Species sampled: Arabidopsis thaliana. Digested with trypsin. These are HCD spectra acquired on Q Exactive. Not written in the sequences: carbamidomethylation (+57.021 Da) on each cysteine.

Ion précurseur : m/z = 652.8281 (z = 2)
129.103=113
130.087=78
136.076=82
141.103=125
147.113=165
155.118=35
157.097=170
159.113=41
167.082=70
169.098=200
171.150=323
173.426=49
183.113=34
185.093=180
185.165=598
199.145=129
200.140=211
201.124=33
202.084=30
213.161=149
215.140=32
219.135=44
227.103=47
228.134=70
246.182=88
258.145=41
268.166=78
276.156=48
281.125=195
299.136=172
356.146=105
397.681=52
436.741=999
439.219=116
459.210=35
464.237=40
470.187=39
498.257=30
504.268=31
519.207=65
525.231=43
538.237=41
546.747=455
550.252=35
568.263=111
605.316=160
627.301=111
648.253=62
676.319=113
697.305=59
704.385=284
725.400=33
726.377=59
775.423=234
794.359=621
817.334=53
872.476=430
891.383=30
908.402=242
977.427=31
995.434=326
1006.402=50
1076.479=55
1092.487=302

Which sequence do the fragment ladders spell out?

Given a precursor m/z of 652.8281 and a charge of 2+, the neutral mass equals 1303.642 Da.

From the C-terminus, the y series, with water plus one proton (19.018) as its origin:
y1 147.113: +128.095 = K
y2 276.156: +129.043 = E
y3 439.219: +163.063 = Y
y4 568.263: +129.044 = E
y5 697.305: +129.042 = E
y6 794.359: +97.054 = P
y7 908.402: +114.043 = N
y8 995.434: +87.032 = S
y9 1092.487: +97.053 = P
Delta mass, final y ion to intact peptide (MH+): 212.16 = a gap, perhaps L/I + V

Sequence with mass gaps: [gap 212.16]PSNPEEYEK.

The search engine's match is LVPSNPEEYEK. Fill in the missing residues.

212.16: LV, 212.152 by calculation
The whole peptide comes to 1303.630 Da, against 1303.642 measured.

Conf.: 90%
Matched peaks: y1 (147.113), y2 (276.156), y3 (439.219), y4 (568.263), y5 (697.305), y6 (794.359), y6++ (397.681), y7 (908.402), y8 (995.434), y9 (1092.487), y9++ (546.747), b2 (213.161), y1-H2O (129.103), y1-NH3 (130.087), y2-H2O (258.145), y4-H2O (550.252), y7-NH3 (891.383), y8-H2O (977.427), y9-NH3++ (538.237), a2 (185.165), internal-PSN-H2O (281.125), internal-PSN (299.136), internal-PEE (356.146), internal-NPEE (470.187), internal-PEEY (519.207), internal-PSNPE (525.231), internal-PEEYE (648.253), Y immonium (136.076)